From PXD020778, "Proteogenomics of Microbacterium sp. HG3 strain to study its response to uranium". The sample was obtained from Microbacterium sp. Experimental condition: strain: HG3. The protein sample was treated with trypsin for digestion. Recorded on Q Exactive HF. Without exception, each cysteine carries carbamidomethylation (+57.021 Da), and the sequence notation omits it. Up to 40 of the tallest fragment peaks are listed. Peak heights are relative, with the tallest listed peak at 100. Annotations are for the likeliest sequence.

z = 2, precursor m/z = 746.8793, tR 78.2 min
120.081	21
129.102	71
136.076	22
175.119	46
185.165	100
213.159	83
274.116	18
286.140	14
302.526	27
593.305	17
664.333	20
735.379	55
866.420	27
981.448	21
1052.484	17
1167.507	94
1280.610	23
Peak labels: 175.119 -> y1 +R; 593.305 -> y5; 735.379 -> y7 +AA; 866.420 -> y8 +M; 981.448 -> y9 +D; 1052.484 -> y10 +A; 1167.507 -> y11 +D; 213.159 -> b2 +VL; 185.165 -> a2; 120.081 -> F immonium
Candidate peptides:
1. VLIDADMAAGDFVR, 0.99
Modified residues: none; Formula: C65H105N17O21S; Calculated mass: 1491.7392 Da; Matched intensity: 71%; Bonds covered: 8 of 13; Residues the ladder does not order: V1-L2, G10-V13